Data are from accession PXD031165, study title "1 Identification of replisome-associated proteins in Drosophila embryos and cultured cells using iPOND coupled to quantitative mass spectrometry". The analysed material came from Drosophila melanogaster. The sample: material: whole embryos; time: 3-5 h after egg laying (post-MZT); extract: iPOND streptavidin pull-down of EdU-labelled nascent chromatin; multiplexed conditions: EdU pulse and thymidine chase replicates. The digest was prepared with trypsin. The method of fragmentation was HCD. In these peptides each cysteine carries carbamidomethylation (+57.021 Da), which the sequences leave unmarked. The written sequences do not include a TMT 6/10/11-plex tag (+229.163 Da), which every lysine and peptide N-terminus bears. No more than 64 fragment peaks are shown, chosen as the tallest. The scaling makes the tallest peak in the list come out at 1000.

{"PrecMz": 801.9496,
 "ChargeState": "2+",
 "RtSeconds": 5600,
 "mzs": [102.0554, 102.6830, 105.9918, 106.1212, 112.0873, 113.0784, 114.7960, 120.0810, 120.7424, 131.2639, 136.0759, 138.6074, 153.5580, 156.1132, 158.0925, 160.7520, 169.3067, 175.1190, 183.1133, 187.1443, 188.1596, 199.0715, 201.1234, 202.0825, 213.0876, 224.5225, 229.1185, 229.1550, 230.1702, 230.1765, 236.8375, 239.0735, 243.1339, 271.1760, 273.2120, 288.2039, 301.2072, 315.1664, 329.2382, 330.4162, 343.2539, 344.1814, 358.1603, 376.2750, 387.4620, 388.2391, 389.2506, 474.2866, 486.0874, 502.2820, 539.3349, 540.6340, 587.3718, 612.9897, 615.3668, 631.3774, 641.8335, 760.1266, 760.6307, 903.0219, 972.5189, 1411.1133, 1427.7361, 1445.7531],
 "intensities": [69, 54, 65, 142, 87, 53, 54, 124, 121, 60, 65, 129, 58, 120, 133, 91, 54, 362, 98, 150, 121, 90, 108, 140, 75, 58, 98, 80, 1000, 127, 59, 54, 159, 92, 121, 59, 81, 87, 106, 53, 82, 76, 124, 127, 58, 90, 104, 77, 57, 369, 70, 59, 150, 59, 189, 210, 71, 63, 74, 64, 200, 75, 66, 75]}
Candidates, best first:
1. ASNILEDLETLR, probability 99%
Mods: only the fixed ones
Calculated monoisotopic mass: 1601.8827 Da
Mass error: +1.2 ppm
Intensity explained: 49%
Bond coverage: 8 of 11
Source protein: Coatomer subunit delta (deltaCOP, Q9W555)
Protein positions: 73-84
Organism: Drosophila melanogaster
Precursor neutral mass: 1601.885 Da
Order taken from the database: L5-D7, L8-E9
Marked peaks:
175.1190 y1+
288.2039 y2+
389.2506 y3+
631.3774 y5+
301.2072 b1+
388.2391 b2+
502.2820 b3+
615.3668 b4+
972.5189 b7+
158.0925 y1-NH3+
271.1760 y2-NH3+
273.2120 a1+
474.2866 a3+
587.3718 a4+
315.1664 internal SNI
344.1814 internal LET
358.1603 internal LED
102.0554 imm E
112.0873 imm R-NH3
230.1702 intact tag